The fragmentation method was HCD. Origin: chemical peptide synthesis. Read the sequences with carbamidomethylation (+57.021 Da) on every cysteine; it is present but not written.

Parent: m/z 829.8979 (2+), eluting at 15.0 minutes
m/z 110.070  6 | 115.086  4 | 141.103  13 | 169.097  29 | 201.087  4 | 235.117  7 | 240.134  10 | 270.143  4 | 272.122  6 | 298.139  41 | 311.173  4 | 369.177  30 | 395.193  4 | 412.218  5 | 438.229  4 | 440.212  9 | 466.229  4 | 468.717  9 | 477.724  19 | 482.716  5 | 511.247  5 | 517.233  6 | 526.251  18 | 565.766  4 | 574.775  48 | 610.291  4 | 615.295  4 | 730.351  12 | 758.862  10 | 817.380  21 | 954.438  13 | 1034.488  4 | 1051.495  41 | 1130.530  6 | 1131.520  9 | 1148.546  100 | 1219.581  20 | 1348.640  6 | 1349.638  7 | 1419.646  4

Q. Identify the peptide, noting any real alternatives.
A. AAPAEAPPHSGRPGSQE
Confidence in the match: 0.99

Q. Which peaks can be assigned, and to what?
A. 110.070 Imm-H, 115.086 a2+, 141.103 internal AP-CO, 169.097 internal AP, 201.087 internal AE, 235.117 internal PH, 240.134 b3+, 272.122 internal AEA, 298.139 internal PAE, 311.173 b4+, 369.177 internal APAE, 395.193 internal EAPP, 412.218 a5+, 440.212 b5+, 466.229 internal PAEAP, 468.717 y9-H2O++, 477.724 y9++, 511.247 b6+, 517.233 y5+, 526.251 y10++, 565.766 y11-H2O++, 574.775 y11++, 610.291 y12++, 730.351 y7+, 758.862 y15++, 817.380 y8+, 954.438 y9+, 1051.495 y10+, 1130.530 y11-H2O+, 1131.520 y11-NH3+, 1148.546 y11+, 1219.581 y12+, 1348.640 y13+, 1349.638 y13+ isotope, 1419.646 y14+

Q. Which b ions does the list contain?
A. b3, b4, b5 and b6.

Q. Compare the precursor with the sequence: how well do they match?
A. Compared with the calculated m/z (829.8977), the error amounts to +0.2 ppm.